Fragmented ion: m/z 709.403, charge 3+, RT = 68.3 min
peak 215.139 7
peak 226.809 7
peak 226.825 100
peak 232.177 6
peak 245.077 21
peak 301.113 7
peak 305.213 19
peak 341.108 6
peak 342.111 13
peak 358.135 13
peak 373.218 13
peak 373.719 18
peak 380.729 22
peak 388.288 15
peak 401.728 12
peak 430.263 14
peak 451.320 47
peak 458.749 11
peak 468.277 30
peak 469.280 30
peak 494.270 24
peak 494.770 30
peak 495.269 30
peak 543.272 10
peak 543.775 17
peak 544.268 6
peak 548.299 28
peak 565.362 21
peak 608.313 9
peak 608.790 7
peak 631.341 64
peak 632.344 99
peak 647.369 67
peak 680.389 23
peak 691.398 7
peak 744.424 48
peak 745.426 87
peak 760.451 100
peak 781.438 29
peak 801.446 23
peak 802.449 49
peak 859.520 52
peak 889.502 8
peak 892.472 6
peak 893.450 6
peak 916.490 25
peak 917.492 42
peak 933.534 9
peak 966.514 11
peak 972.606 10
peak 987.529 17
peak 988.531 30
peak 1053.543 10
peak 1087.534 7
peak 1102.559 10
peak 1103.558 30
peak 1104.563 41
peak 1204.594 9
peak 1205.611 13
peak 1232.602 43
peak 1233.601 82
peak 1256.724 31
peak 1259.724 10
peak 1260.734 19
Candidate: [+304.2071]-GADVLVLTSGQTDNK[+304.2071], 99%
Mods: a TMTpro tag on the N-terminus and a TMTpro tag on K15 | Chemical formula: C79[13C]14H158N20[15N]4O31 | Precursor neutral mass: 2125.187 Da
Explained peaks: b5+ 760.45, b4+ 647.37, b6+ 859.52, y1+ 451.32, y4+ 781.44, b3+ 548.30, y3+ 680.39, y2+ 565.36, intact tag 305.21, y6+ 966.51, b7+ 972.61, y7+ 1053.54, y5-NH3+ 892.47

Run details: Digestion enzyme: trypsin. These spectra were measured on Orbitrap Fusion Lumos.